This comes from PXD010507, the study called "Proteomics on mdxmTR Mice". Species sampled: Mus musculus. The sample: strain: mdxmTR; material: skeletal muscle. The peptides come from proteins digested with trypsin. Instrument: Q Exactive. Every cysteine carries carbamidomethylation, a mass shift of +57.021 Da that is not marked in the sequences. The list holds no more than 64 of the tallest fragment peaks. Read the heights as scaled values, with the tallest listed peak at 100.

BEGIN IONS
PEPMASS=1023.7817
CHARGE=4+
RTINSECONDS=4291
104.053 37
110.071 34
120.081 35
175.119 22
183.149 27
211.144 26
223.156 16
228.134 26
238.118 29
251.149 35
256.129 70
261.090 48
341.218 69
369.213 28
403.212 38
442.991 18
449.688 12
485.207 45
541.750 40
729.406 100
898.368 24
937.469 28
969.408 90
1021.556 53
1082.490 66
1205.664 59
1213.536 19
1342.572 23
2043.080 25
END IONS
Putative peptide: HLEGMSDQAIMELNLPTGIPIVYELDQNLKPTKPMR
Estimated confidence: high
Next best: none
Error: +2.0 ppm; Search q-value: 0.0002; Residues whose order the peaks leave open: H1-L2, E3-Q8, L13-L15, P16-I19, P20-K30, P31-K33, P34-M35
Annotation: 175.119 y1, 403.212 y3, 729.406 y6, 1021.556 y17^2, 1205.664 y21^2, 251.149 b2, 898.368 b8, 449.688 b8^2, 969.408 b9, 485.207 b9^2, 1082.490 b10, 541.750 b10^2, 1213.536 b11, 1342.572 b12, 223.156 a2, 183.149 int. LP-CO, 211.144 int. LP, 228.134 int. LN, 238.118 int. PTG-H2O, 256.129 int. PTG, 261.090 int. ME, 341.218 int. LNL, 369.213 int. LPTG, 104.053 immonium M, 110.071 immonium H